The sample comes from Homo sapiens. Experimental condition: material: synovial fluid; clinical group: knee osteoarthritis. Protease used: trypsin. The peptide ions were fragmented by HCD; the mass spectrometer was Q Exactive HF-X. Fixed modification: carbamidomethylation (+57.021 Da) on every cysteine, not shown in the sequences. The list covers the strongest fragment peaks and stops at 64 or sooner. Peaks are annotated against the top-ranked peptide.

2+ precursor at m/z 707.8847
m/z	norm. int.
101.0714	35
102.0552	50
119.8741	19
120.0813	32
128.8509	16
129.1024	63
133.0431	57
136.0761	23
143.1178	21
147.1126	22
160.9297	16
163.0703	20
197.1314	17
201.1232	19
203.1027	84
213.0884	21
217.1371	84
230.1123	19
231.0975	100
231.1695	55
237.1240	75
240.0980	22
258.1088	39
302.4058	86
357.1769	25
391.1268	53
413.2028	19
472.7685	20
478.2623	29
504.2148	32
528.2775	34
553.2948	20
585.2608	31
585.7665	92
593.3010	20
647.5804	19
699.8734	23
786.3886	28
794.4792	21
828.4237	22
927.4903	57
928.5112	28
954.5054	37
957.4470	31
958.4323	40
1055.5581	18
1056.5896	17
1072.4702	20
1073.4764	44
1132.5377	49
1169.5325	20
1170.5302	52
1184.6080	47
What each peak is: 231.1695 y2 +VL, 231.0975 b2 +TE, 391.1268 b3 +C, 504.2148 b4 +I, 828.4237 b7 +KPV, 927.4903 b8 +V, 1055.5581 b9 +Q, 528.2775 b9++, 1184.6080 b10 +E, 213.0884 b2-H2O, 203.1027 a2, 357.1769 int VQE, 553.2948 int PVVQE, 101.0714 immonium Q, 102.0552 immonium E, 133.0431 immonium C(cam)
Peptide matches: {"TECIKPVVQEVL": "99%"}
Modifications: only the fixed ones | Formula: C62H107N15O20S | Precursor error: +0.8 ppm | Bonds covered: 7 of 11 | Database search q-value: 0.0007 | Protein match: Complement component C6 (C6, P13671) | Position in protein: 702-713